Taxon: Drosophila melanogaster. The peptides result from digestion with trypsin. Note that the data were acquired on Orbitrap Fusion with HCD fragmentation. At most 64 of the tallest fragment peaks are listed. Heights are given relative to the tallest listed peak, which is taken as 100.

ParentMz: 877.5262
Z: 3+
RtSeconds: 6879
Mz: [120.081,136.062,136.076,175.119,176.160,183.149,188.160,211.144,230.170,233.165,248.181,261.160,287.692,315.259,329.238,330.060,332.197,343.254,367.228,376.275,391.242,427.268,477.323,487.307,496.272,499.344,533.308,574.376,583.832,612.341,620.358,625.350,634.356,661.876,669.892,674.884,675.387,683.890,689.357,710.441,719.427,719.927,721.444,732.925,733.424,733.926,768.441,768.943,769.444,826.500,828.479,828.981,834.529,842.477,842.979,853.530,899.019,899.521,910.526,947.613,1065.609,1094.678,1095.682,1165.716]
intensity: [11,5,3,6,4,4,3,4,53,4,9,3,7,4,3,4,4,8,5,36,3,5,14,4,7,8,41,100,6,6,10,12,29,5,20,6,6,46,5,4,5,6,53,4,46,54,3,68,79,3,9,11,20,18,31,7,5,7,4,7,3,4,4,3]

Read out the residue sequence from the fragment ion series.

A neutral mass of 2629.557 Da follows from the precursor at m/z 877.5262 with charge 3+.

Take water plus a proton (19.018) as the start and read the y series from the C-terminus:
y1 376.275: +357.257 = K(+229.16)
y2 477.323: +101.048 = T
y3 574.376: +97.053 = P
y4 721.444: +147.068 = F
y5 834.529: +113.085 = L/I
y6 947.613: +113.084 = L/I
y7 1094.678: +147.065 = F
y8 1165.716: +71.038 = A
The whole peptide (MH+) lies 1464.85 above the last y ion, matching a gap, left open

b series read N-terminus first; origin at a proton (1.007):
b1 367.228: +366.221 = H with the terminal +229.16
b2 496.272: +129.044 = E
b3 853.530: +357.258 = K(+229.16)
b5 1065.609: +212.079 = a gap, perhaps D + P

Joining the ladders at b 1065.609 and y 1165.716: 400.25 = a gap, left open

Sequence with mass gaps: (+229.16)-HEK(+229.16)[gap 212.079][gap 400.25]AFLLFPTK(+229.16). L stands for leucine or isoleucine, which have the same mass.

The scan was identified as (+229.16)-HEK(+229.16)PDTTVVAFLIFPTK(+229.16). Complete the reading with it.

PD accounts for the 212.079 gap (calc. 212.080).
TTVV accounts for the 400.25 gap (calc. 400.232).
Calculated mass 2629.545 Da; observed 2629.557 Da.

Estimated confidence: almost certain, 99%
Peaks accounted for: y1 (376.275), y2 (477.323), y3 (574.376), y3^2+ (287.692), y4 (721.444), y5 (834.529), y6 (947.613), y7 (1094.678), y8 (1165.716), b1 (367.228), b2 (496.272), b3 (853.530), b3^2+ (427.268), b5 (1065.609), b5^2+ (533.308), b6^2+ (583.832), b7^2+ (634.356), b8^2+ (683.890), b9^2+ (733.424), b10^2+ (768.943), b11^2+ (842.477), b12^2+ (899.019), b7-H2O^2+ (625.350), b8-H2O^2+ (674.884), int. FL-CO (233.165), int. FL (261.160), int. AFL (332.197), int. EK(+229.16) (487.307), imm. F (120.081), whole tag (230.170), b8-H2O^2+ M+1 (675.387), b9^2+ M+1 (733.926), b10^2+ M+1 (769.444), b11^2+ M+1 (842.979), b12^2+ M+1 (899.521), y7 M+1 (1095.682)